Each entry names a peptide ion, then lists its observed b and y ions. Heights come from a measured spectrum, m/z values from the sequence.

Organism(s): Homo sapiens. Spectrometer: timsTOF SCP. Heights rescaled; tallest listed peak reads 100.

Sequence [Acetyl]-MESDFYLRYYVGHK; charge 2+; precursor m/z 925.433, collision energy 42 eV
284.172:90.8 y2|303.101:86.7 b2|341.193:37.7 y3|390.133:27.5 b3|505.160:100.0 b4
603.325:35.7 y5|652.228:29.6 b5|766.388:35.7 y6|815.292:34.7 b6|922.489:58.2 y7
1035.573:55.1 y8

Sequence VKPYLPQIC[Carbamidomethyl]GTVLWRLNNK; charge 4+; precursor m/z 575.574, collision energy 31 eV
375.199:32.6 y3|413.745:67.4 b7^2+|472.277:56.8 y7^2+|488.283:100.0 y4|521.811:69.5 y8^2+
600.846:84.2 y10^2+|601.371:43.2 b5|629.337:43.2 b11^2+|644.384:54.7 y5|801.433:94.7 y13^2+
826.482:21.1 b7|830.463:90.5 y6|849.959:79.0 y14^2+|1042.616:68.4 y8

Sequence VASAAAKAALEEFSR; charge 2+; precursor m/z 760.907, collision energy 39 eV
258.145:35.1 b3|262.151:100.0 y2|329.182:34.3 b4|400.219:28.4 b5|409.219:76.9 y3
471.256:17.9 b6|538.262:20.9 y4|599.351:53.0 b7|667.305:44.0 y5|670.388:28.4 b8
741.425:6.7 b9|780.389:35.1 y6|851.426:38.1 y7|922.463:58.9 y8|1050.558:48.5 y9
1112.595:43.3 b12|1121.595:20.9 y10|1192.632:32.8 y11

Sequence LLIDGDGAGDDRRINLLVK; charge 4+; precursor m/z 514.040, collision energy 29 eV
227.175:46.5 b2|246.181:29.5 y2|359.265:50.2 y3|455.286:23.0 b4|472.349:30.4 y4
506.343:100.0 y8^2+|512.308:47.0 b5|563.856:31.8 y9^2+|586.392:10.1 y5|621.370:28.1 y10^2+
649.881:40.1 y11^2+|677.839:28.1 b13^2+|685.399:27.2 y12^2+|699.476:16.6 y6|713.910:73.3 y13^2+
734.381:20.3 b14^2+|771.423:20.3 y14^2+|791.403:31.8 b15^2+|799.934:73.3 y15^2+|847.945:18.4 b16^2+
855.577:35.5 y7|857.448:76.5 y16^2+|913.990:27.2 y17^2+|927.442:8.3 b10

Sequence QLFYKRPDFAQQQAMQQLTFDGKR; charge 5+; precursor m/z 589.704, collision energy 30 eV
242.150:70.5 b2|360.235:100.0 y3|389.218:71.3 b3|418.742:60.9 b6^2+|475.262:20.9 y4
482.764:48.7 y8^2+|546.793:21.7 y9^2+|598.317:35.6 b9^2+|612.314:68.7 y10^2+|622.331:46.1 y5
633.835:67.8 b10^2+|647.832:96.5 y11^2+|697.864:68.7 b11^2+|723.378:81.7 y6|761.894:55.7 b12^2+
836.462:35.6 y7|836.478:7.8 b6|964.521:18.3 y8|1092.580:31.3 y9|1195.626:21.7 b9

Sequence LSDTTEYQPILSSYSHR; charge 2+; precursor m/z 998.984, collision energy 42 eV
399.210:75.0 y3|647.288:100.0 b6|649.305:93.2 y5|810.352:59.1 b7|938.410:100.0 b8
1059.558:61.4 y9